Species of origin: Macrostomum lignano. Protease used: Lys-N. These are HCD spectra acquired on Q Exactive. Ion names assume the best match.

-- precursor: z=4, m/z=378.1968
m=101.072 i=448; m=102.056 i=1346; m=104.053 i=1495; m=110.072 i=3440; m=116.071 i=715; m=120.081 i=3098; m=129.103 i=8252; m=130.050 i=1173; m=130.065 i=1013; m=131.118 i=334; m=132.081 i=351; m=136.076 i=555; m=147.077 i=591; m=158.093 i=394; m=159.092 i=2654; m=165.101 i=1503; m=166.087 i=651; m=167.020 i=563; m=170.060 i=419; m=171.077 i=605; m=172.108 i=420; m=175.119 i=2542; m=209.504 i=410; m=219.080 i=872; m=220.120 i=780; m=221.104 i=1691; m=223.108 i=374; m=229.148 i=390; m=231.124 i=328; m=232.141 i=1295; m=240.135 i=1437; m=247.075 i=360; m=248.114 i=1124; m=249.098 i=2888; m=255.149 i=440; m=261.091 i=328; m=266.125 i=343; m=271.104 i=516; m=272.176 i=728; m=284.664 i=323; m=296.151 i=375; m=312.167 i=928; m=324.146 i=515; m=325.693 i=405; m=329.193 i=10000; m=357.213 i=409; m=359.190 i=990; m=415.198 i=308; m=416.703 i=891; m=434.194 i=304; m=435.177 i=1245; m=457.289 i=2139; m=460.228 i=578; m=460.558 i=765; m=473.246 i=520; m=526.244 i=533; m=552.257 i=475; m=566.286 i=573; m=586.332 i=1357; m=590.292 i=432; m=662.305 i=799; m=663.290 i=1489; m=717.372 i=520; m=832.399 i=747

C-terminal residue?
R, arginine.

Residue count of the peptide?
The peptide has 12 residues.

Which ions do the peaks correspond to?
| m/z | ion |
|---|---|
| 101.072 | imm. Q |
| 102.056 | imm. E |
| 104.053 | imm. M |
| 110.072 | imm. H |
| 158.093 | y1-NH3 |
| 159.092 | imm. W |
| 165.101 | y3++ |
| 175.119 | y1 |
| 219.080 | DM-CO internal |
| 229.148 | y4++ |
| 232.141 | y2 |
| 247.075 | DM internal |
| 261.091 | ME internal |
| 266.125 | QH internal |
| 284.664 | y5-H2O++ |
| 296.151 | HW-CO internal |
| 312.167 | y3-NH3 |
| 324.146 | HW internal |
| 329.193 | y3 |
| 359.190 | y6++ |
| 415.198 | WLD internal |
| 416.703 | y7++ |
| 457.289 | y4 |
| 473.246 | y8++ |
| 552.257 | HWLD internal |
| 566.286 | y9++ |
| 586.332 | y5 |
| 717.372 | y6 |
| 832.399 | y7 |

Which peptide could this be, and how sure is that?
LQHWLDMEKPGR
ID confidence: near certain

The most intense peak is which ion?
mz=329.193; ion=y3; description=the last 3 residues (PGR), charge 1+